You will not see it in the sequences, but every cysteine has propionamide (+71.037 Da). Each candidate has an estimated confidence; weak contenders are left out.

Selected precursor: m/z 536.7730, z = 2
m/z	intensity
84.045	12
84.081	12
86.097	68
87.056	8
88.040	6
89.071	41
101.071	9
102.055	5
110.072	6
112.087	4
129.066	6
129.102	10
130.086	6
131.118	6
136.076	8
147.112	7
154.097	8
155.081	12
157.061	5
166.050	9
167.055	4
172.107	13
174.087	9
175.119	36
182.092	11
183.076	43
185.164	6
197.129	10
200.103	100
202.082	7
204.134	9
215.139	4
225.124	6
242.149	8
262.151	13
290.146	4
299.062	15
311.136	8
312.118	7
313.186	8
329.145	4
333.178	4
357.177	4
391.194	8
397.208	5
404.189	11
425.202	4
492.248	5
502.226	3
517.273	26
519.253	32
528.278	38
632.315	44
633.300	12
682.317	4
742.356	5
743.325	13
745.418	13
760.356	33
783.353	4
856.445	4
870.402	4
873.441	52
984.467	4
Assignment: AQLQDLNDR (99%)
Mods: none
Molecular formula: C43H73N15O17
Calculated mass: 1071.5309 Da
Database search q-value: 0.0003
Organism: Homo sapiens
Stretches of unproven order: A1-Q2, Q4-D5
Assignments:
- immonium Q-NH3, 84.045
- immonium L/I, 86.097
- immonium N, 87.056
- immonium D, 88.040
- immonium Q, 101.071
- immonium R-NH3, 112.087
- a2, 172.107
- y1, 175.119
- b2-H2O, 182.092
- b2-NH3, 183.076
- b2, 200.103
- internal-QL, 242.149
- y2, 290.146
- b3, 313.186
- internal-LQD, 357.177
- y3, 404.189
- y8-H2O++, 492.248
- y4, 517.273
- y6-NH3, 743.325
- y6, 760.356
- y7, 873.441
- y8-NH3, 984.467

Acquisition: Source organism: Homo sapiens. Experimental condition: material: brain tissue, Brodmann area 39; extract: sarkosyl-insoluble fraction; clinical group: Pick's disease. Protease: trypsin. Acquisition: HCD on Q Exactive HF.